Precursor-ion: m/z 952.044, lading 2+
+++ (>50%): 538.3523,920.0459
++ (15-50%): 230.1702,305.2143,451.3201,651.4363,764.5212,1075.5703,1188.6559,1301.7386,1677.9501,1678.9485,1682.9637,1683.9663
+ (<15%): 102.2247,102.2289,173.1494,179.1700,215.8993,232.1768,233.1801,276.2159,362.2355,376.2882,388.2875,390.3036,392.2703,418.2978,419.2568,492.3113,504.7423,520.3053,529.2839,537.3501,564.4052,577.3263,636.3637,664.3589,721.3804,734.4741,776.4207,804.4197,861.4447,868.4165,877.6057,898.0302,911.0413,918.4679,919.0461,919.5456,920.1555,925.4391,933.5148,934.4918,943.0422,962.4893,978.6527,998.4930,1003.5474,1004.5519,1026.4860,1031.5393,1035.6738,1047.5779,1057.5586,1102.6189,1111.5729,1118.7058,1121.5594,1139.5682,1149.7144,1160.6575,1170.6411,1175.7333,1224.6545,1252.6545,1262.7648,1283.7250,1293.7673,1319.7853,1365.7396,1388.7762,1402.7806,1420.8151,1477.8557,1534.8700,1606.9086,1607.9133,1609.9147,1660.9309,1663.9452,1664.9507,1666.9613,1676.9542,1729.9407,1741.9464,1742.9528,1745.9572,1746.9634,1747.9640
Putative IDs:
1. (tmtpro)-GGTGSGM(ox)GTLLISK(tmtpro), weak
2. (tmtpro)-GGTGSGM(ox)GTLLLSK(tmtpro), weak
Marked peaks (best match):
305.2143	cleaved tag
362.2355	b1
419.2568	b2
451.3201	y1
492.3113	a3
520.3053	b3
538.3523	y2
577.3263	b4
636.3637	a5
651.4363	y3
664.3589	b5
721.3804	b6
764.5212	y4
804.4197	b7-CH4SO
861.4447	b8-CH4SO
868.4165	b7
877.6057	y5
920.0459	precursor-CH4SO^2+
925.4391	b8
943.0422	precursor-H2O^2+
962.4893	b9-CH4SO
978.6527	y6
998.4930	a9
1026.4860	b9
1035.6738	y7
1075.5703	b10-CH4SO
1111.5729	a10
1118.7058	y8-CH4SO
1121.5594	b10-H2O
1139.5682	b10
1175.7333	y9-CH4SO
1188.6559	b11-CH4SO
1224.6545	a11
1252.6545	b11
1262.7648	y10-CH4SO
1301.7386	b12-CH4SO
1319.7853	y11-CH4SO
1365.7396	b12
1388.7762	b13-CH4SO
1477.8557	y13-CH4SO

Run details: The sample is from Homo sapiens. Sample details: material: cells; health: childhood B cell precursor acute lymphoblastic leukemia; extract: soluble protein after heat treatment; fraction: 56. Protease: trypsin. The spectra come from Q Exactive HF, and fragmentation was by HCD.